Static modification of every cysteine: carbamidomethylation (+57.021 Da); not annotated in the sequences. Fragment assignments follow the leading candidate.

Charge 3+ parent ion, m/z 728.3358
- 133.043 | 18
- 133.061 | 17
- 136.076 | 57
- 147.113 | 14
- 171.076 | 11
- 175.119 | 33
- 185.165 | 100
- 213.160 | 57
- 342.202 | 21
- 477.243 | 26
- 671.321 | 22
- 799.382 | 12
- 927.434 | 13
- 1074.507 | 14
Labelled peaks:
- 133.043: Imm-C(cam)
- 136.076: Imm-Y
- 175.119: y1
- 185.165: a2
- 213.160: b2
- 342.202: b3
- 477.243: y5
- 671.321: y7
- 799.382: y8
- 927.434: y9
- 1074.507: y10
What it could be:
1. VIEAYCTSANFQQGHGSSAR | 0.90
Modifications: only the fixed ones
Formula: C91H139N29O32S
Monoisotopic mass: 2181.9862 Da
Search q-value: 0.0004
Organism: Equus caballus
Precursor neutral mass: 2181.986 Da
Order not shown by the fragments: V1-I2, A4-N10, G14-H15, G16-A19

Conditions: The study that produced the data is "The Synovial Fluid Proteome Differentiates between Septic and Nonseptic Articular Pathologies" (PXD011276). Source organism: Equus caballus. Sample details: material: synovial fluid; health: healthy; collection: post mortem, abattoir; extract: ProteoMiner low-abundance protein enrichment, on-bead tryptic digest. Digestion enzyme: trypsin. MS instrument: Q Exactive.